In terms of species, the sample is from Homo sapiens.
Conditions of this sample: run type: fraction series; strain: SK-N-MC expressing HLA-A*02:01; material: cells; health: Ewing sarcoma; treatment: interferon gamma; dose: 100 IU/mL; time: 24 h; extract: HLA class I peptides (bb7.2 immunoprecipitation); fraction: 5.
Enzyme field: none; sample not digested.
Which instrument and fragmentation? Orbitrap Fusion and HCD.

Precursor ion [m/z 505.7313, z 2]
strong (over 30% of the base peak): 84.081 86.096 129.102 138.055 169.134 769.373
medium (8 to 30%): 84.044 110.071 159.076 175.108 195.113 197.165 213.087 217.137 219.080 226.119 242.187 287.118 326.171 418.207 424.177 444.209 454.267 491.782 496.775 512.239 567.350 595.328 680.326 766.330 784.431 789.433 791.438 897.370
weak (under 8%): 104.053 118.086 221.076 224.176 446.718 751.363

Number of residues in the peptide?
8 amino acid residues.

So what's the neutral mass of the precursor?
1009.448 Da, obtained as 2 × (m/z − 1.00728).

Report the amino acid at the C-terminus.
Methionine [M].

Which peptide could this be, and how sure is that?
LMDQVHHM - high

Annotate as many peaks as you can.
84.04 [immonium Q-NH3] | 86.10 [immonium L/I] | 104.05 [immonium M] | 110.07 [immonium H] | 217.14 [a2] | 287.12 [y2] | 424.18 [y3] | 766.33 [y6] | 897.37 [y7]

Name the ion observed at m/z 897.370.
That's y7 at m/z 897.370, in other words the last 7 residues (MDQVHHM), charge 1+.